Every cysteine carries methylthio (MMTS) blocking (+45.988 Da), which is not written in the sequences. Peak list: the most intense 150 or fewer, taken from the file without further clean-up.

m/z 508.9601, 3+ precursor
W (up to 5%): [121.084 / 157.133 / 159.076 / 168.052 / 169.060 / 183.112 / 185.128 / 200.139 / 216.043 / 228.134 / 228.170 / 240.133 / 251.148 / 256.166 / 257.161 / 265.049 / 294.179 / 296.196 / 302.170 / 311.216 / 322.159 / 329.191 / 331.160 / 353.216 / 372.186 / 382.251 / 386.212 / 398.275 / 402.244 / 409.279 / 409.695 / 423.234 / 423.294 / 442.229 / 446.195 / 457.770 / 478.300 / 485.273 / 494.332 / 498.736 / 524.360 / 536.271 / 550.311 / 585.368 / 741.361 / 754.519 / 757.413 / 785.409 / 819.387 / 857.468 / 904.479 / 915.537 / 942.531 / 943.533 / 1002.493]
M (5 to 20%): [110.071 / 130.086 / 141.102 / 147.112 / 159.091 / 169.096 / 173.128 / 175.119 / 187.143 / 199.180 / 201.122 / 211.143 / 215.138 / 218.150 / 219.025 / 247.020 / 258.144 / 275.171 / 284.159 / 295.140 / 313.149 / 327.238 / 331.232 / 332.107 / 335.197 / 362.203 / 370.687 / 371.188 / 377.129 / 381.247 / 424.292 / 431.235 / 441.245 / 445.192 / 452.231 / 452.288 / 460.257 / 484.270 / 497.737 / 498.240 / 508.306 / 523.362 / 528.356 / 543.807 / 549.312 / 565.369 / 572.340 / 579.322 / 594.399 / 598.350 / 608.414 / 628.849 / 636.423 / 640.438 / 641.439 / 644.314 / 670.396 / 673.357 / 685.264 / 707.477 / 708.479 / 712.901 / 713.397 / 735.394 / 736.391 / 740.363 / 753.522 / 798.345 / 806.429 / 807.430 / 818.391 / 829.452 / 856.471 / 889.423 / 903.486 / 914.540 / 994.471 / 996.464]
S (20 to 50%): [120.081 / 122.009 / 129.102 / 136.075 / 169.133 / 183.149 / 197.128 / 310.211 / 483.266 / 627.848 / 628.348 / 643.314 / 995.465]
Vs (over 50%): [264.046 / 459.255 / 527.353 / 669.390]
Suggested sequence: VKVPVIACPLPSQK
Reliability: almost certain
Molecular formula: C69H121N17O17S2 | Monoisotopic mass: 1523.8568 Da | Explained intensity: 29% | Bonds covered: 12 of 13 | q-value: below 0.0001 | Source protein: Cullin-3 (CUL3, P53202) | Protein positions: 645-658 | Species: Saccharomyces cerevisiae | Precursor neutral mass: 1523.858 Da | Residues the ladder does not order: V1-K2
Interpreted peaks:
  129.102 y1-H2O
  130.086 y1-NH3
  147.112 y1
  211.143 b2-NH3
  228.170 b2
  257.161 y2-H2O
  258.144 y2-NH3
  275.171 y2
  295.140 int(PSQ-H2O)
  296.196 int(VPV)
  310.211 b3-NH3
  311.216 b3-NH3 M+1
  313.149 int(PSQ)
  327.238 b3
  335.197 y6^2
  362.203 y3
  381.247 int(PVIA)
  382.251 int(PVIA) M+1
  409.279 int(VPVI)
  409.695 y7^2
  424.292 b4
  441.245 y4-H2O
  442.229 y4-NH3
  459.255 y4
  460.257 y4 M+1
  523.362 b5
  524.360 b5 M+1
  572.340 y5
  669.390 y6
  670.396 y6 M+1
  707.477 b7
  708.479 b7 M+1
  818.391 y7
  856.471 b8
  857.468 b8 M+1
  889.423 y8
  1002.493 y9

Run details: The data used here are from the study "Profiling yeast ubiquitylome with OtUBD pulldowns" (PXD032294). This one is from Saccharomyces cerevisiae. Sample details: material: whole cell lysate, affinity pulldown eluate; medium: YPD; time: mid-exponential phase. The protease here was trypsin. The experiment used Q Exactive as its mass spectrometer.